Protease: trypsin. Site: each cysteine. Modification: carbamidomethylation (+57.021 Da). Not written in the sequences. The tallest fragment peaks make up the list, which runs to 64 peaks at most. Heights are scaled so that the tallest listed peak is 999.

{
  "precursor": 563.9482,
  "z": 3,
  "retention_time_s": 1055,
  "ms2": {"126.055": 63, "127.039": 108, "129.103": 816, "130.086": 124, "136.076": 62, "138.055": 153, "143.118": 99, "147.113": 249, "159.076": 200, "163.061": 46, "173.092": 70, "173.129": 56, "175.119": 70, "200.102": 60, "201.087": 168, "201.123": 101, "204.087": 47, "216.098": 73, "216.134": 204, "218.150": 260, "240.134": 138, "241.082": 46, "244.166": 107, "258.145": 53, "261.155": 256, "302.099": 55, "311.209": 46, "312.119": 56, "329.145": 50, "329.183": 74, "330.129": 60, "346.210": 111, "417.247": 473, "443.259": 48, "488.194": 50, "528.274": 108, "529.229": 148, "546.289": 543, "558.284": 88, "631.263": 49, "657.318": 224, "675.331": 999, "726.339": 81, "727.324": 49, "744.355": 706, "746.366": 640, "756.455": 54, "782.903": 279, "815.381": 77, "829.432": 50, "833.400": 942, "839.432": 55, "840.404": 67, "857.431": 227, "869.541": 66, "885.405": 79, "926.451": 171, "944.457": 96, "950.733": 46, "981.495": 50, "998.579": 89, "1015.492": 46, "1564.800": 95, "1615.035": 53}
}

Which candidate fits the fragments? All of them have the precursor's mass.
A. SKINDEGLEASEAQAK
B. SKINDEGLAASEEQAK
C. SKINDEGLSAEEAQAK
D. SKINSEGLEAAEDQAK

The answer is C.

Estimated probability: 99%
Fragment matches: 675.331 [y6], 833.400 [y8], 129.103 [y1-18], 744.355 [b7], 746.366 [y7], 546.289 [y5], 417.247 [y4], 218.150 [y2], 147.113 [y1], 857.431 [b8], 657.318 [y6-18], 216.134 [b2], 159.076 [internal-SA], 926.451 [b9-18], 201.087 [internal-AE], 240.134 [internal-GLS-18], 130.086 [y1-17], 346.210 [y3], 528.274 [y5-18], 201.123 [y2-17], 944.457 [b9], 558.284 [b5], 726.339 [b7-18], 815.381 [y8-18], 329.183 [y3-17], 173.092 [internal-AE-28], 840.404 [b8-17], 330.129 [internal-AEE], 200.102 [internal-AQ], 312.119 [internal-AEE-18], 302.099 [internal-DEG], 839.432 [b8-18], 258.145 [internal-GLS], 329.145 [internal-EAQ], 727.324 [b7-17], 443.259 [b4], 311.209 [b3-18], 1015.492 [b10]